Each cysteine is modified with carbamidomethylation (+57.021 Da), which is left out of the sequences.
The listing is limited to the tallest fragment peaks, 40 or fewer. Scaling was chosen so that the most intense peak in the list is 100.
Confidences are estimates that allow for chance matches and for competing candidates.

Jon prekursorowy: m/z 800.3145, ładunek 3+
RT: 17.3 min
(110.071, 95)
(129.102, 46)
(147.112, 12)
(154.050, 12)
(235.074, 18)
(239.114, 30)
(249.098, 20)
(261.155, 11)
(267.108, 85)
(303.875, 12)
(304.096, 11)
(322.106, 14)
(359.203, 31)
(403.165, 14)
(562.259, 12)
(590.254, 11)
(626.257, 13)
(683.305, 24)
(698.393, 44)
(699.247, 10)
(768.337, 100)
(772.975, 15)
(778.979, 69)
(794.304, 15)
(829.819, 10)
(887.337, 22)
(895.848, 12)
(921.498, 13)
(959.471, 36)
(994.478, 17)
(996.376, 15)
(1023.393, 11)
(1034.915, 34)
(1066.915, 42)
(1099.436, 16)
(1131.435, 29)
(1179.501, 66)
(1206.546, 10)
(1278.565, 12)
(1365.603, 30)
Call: HESCGQCTPCREGVDW[+31.9898]M[+15.9949]NK
Match probability: 90%
Error: +0.9 ppm
Intensity explained: 54%
Backbone bonds with an ion: 9 of 18
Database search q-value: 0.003
Taxon: Homo sapiens
Order taken from the database: C4-Q6, C7-V14
Peak assignments: [(110.071, "immonium H"), (129.102, "y1-H2O"), (147.112, "y1"), (239.114, "a2"), (249.098, "b2-H2O"), (261.155, "y2"), (267.108, "b2"), (562.259, "y4-CH4SO"), (626.257, "y4"), (699.247, "b6"), (778.979, "prec-CH4SO 3+"), (794.304, "prec-H2O 3+"), (829.819, "b14 2+"), (887.337, "b15 2+"), (996.376, "b16 2+"), (1023.393, "y16 2+"), (1034.915, "y17-CH4SO 2+"), (1066.915, "y17 2+"), (1099.436, "y18-CH4SO 2+"), (1131.435, "y18 2+")]

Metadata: This one is from Homo sapiens. Recorded for this sample: material: right atrium biopsy; clinical group: mitral valve regurgitation; fraction: 12. The peptides result from digestion with trypsin. MS instrument: Q Exactive | fragmentation: HCD.